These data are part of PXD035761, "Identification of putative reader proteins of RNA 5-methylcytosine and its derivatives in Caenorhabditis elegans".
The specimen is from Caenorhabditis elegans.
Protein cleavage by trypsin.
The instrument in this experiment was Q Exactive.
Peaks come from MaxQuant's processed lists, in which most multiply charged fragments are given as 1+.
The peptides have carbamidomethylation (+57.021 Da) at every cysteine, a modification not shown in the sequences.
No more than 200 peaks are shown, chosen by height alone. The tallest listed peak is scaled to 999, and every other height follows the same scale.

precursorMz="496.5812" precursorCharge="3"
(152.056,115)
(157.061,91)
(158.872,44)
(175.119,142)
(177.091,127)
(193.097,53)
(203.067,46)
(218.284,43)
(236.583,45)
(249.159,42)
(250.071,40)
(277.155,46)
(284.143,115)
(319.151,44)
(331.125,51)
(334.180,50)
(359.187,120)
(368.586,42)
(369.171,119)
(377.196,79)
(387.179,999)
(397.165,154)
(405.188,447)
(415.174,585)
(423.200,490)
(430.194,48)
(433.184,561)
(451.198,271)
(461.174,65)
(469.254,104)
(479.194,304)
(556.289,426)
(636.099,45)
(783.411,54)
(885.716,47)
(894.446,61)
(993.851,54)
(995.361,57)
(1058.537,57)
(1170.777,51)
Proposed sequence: SDAGVFQNLSFFR (0.99)
Chemical formula: C68H98N18O20
Calculated monoisotopic mass: 1486.7205 Da
Precursor mass error: +0.9 ppm
Explained intensity: 16%
Backbone bonds with an ion: 7 of 12
Protein: Methylcrotonoyl-CoA carboxylase subunit alpha, mitochondrial (mccc-1, O45430)
Organism: Caenorhabditis elegans
Observed mass: 1486.722 Da
Peak labels: y1 at 175.119 | y3 at 469.254 | y4 at 556.289 | y6 at 783.411 | y8 at 1058.537 | b2 at 203.067 | b4 at 331.125 | b5 at 430.194 | y7-NH3 at 894.446